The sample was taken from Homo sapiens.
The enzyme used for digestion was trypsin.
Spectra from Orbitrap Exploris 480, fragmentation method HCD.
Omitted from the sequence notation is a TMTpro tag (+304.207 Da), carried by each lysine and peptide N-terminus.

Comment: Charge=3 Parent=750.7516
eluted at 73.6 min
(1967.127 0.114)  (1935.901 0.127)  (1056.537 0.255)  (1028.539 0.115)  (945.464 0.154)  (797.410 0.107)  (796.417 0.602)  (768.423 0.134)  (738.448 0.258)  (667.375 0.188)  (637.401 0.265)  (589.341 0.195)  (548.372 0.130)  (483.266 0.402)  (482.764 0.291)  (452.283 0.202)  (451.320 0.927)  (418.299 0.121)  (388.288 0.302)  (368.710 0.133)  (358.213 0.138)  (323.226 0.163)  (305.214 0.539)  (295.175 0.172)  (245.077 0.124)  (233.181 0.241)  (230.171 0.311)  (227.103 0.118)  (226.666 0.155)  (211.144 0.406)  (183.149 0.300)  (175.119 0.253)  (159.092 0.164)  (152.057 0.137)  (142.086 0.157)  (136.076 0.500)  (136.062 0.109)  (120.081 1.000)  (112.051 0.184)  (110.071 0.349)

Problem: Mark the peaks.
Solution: immonium F (120.08) | immonium Y (136.08) | immonium W (159.09) | int PL-CO (183.15) | int PL (211.14) | int EP (227.10) | intact tag (305.21) | int PLF (358.21) | y1 (451.32) | b1 (452.28) | y2 (637.40) | b3 (667.38) | y3 (738.45) | a4 (768.42) | b4 (796.42) | a6 (1028.54) | b6 (1056.54)

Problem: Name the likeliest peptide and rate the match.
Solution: FTNEPYPLFVTWK, probability 99%